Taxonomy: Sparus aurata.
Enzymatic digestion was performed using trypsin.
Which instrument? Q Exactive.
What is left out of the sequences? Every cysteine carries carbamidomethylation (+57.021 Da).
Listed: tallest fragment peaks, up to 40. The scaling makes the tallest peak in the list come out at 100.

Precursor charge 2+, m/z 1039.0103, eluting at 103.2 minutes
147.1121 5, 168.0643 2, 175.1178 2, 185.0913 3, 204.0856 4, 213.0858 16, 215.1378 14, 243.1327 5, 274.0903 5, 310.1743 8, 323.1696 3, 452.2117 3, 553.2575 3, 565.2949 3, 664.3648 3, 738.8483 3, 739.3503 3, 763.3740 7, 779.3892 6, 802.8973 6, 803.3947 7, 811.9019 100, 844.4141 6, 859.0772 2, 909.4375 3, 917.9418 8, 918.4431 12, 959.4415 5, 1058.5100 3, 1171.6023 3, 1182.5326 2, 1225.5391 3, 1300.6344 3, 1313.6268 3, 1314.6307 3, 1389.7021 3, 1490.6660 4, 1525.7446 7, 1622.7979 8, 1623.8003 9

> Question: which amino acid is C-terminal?
Lysine, written K.

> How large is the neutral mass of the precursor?
It is 2076.006 Da, since (m/z − 1.00728) × 2 gives that value.

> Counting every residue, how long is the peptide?
17 residues in total.

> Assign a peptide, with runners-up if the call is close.
EIPDPPQELVDKYNEYK [99%]

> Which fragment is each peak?
y13++ 811.9019
int. PD 213.0858
a2+ 215.1378
y15++ iso1 918.4431
y13+ iso1 1623.8003
y13+ 1622.7979
y2+ 310.1743
y15++ 917.9418
y13-NH3++ 803.3947
y12++ 763.3740
y12+ 1525.7446
y13-H2O++ 802.8973
y6+ 844.4141
b2+ 243.1327
y7+ 959.4415
y1+ 147.1121
int. PPQELV 664.3648
y8+ 1058.5100
int. PD-CO 185.0913
y9+ 1171.6023
y4+ 553.2575
int. PPQ 323.1696
int. PPQE 452.2117
y10+ 1300.6344
int. PPQEL 565.2949

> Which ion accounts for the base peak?
The signal at m/z 811.9019 is annotated y13++: the last 13 residues (PPQELVDKYNEYK), charge 2+.

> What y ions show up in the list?
y1, y2, y4, y6, y7, y8, y9, y10, y12, y13 and y15.

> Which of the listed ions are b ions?
b2.